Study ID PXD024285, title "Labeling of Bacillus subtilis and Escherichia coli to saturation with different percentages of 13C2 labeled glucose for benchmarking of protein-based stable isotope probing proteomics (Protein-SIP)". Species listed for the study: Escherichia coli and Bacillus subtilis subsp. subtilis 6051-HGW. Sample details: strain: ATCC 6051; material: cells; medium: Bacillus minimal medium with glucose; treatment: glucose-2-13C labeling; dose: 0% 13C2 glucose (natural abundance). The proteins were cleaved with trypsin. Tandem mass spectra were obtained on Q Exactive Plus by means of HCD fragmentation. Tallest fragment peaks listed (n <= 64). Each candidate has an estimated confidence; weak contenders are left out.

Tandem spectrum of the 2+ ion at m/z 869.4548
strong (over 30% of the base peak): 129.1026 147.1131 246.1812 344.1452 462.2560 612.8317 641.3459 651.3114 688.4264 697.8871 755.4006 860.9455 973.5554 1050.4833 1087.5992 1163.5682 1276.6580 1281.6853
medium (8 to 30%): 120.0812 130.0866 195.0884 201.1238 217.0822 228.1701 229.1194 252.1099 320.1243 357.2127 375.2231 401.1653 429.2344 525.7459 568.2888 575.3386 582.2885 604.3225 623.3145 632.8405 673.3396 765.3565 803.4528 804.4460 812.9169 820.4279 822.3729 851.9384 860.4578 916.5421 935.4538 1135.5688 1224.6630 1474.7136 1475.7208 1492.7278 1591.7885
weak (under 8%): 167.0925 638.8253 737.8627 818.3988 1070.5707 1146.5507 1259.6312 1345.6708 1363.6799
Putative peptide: LDDIGHNGLDLISEVK
Reliability: 0.99
Calculated monoisotopic mass: 1736.8945 Da
Mass error: +0.3 ppm
Intensity explained: 95%
Backbone bonds with an ion: 15 of 15
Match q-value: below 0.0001
Protein's organism: Bacillus subtilis
Precursor neutral mass: 1736.895 Da
Order not shown by the fragments: none
Peaks accounted for: [(129.1026, "y1-H2O"), (130.0866, "y1-NH3"), (147.1131, "y1"), (167.0925, "GH-CO internal"), (195.0884, "GH internal"), (201.1238, "a2"), (217.0822, "SE internal"), (228.1701, "y2-H2O"), (229.1194, "b2"), (246.1812, "y2"), (252.1099, "HN internal"), (344.1452, "b3"), (357.2127, "y3-H2O"), (375.2231, "y3"), (401.1653, "DDIG internal"), (429.2344, "DLIS internal"), (462.2560, "y4"), (525.7459, "b10(2+)"), (575.3386, "y5"), (582.2885, "b11(2+)"), (604.3225, "y11-NH3(2+)"), (612.8317, "y11(2+)"), (623.3145, "a6"), (638.8253, "b12(2+)"), (641.3459, "y12(2+)"), (651.3114, "b6"), (673.3396, "b13-H2O(2+)"), (688.4264, "y6"), (697.8871, "y13(2+)"), (737.8627, "b14-H2O(2+)"), (755.4006, "y14(2+)"), (765.3565, "b7"), (803.4528, "y7"), (812.9169, "y15(2+)"), (822.3729, "b8"), (860.4578, "precursor-H2O(2+)"), (860.9455, "precursor-NH3(2+)"), (916.5421, "y8"), (935.4538, "b9"), (973.5554, "y9"), (1050.4833, "b10"), (1070.5707, "y10-NH3"), (1087.5992, "y10"), (1135.5688, "a11"), (1146.5507, "b11-NH3"), (1163.5682, "b11"), (1224.6630, "y11"), (1259.6312, "b12-NH3"), (1276.6580, "b12"), (1281.6853, "y12"), (1345.6708, "b13-H2O"), (1363.6799, "b13"), (1474.7136, "b14-H2O"), (1475.7208, "b14-NH3"), (1492.7278, "b14"), (1591.7885, "b15")]